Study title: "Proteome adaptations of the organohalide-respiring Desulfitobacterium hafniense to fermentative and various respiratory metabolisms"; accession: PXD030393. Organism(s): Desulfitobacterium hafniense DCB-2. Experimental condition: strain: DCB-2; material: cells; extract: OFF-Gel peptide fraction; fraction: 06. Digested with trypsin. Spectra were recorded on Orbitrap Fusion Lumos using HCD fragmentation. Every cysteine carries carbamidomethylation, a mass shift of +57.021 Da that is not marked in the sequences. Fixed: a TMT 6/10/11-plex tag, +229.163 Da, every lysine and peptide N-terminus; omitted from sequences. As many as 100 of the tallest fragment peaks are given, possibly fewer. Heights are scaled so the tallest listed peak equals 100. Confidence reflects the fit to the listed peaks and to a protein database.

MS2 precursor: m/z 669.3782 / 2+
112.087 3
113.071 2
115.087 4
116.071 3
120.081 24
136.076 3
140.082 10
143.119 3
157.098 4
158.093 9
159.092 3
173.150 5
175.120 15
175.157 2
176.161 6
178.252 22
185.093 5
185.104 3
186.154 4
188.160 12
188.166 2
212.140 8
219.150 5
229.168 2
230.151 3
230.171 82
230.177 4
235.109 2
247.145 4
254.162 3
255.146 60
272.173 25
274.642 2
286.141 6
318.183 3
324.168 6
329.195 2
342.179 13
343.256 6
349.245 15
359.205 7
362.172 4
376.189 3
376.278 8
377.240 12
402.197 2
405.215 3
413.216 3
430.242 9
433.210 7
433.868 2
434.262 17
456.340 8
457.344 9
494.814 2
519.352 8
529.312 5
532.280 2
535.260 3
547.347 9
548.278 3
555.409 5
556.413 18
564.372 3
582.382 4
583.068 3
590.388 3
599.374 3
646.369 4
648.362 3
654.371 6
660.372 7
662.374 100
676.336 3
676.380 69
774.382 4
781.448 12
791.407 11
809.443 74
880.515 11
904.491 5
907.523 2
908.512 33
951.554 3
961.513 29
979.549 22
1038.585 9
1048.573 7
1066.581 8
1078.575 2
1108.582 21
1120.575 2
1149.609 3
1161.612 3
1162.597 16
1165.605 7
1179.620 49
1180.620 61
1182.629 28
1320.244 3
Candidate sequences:
1) FGLDFVASPR, very strong, 99%
Modifications: only the fixed ones
Calculated monoisotopic mass: 1336.7342 Da
Precursor error: +5.7 ppm
Protein: NADH ubiquinone oxidoreductase 20 kDa subunit (Dhaf_4283, B8FUL8)
Protein positions: 63-72
Taxon: Desulfitobacterium hafniense
Observed mass: 1336.742 Da
Matched peaks: 175.120 y1 +R | 272.173 y2 +P | 359.205 y3 +S | 430.242 y4 +A | 529.312 y5 +V | 676.380 y6 +F | 791.407 y7 +D | 904.491 y8 +L | 961.513 y9 +G | 377.240 b1 +F | 434.262 b2 +G | 547.347 b3 +L | 662.374 b4 +D | 809.443 b5 +F | 908.512 b6 +V | 979.549 b7 +A | 1066.581 b8 +S | 158.093 y1-NH3 | 254.162 y2-H2O | 255.146 y2-NH3 | 342.179 y3-NH3 | 413.216 y4-NH3 | 774.382 y7-NH3 | 1048.573 b8-H2O | 349.245 a1 | 519.352 a3 | 781.448 a5 | 880.515 a6 | 951.554 a7 | 1038.585 a8 | 660.372 precursor-H2O²⁺ | 157.098 internal SP-CO | 185.093 internal SP | 219.150 internal FV-CO | 247.145 internal FV | 286.141 internal GLD | 318.183 internal FVA | 362.172 internal DFV | 376.189 internal LDF | 405.215 internal FVAS | 433.210 internal GLDF | 112.087 imm(R-NH3) | 120.081 imm(F) | 230.171 tag ion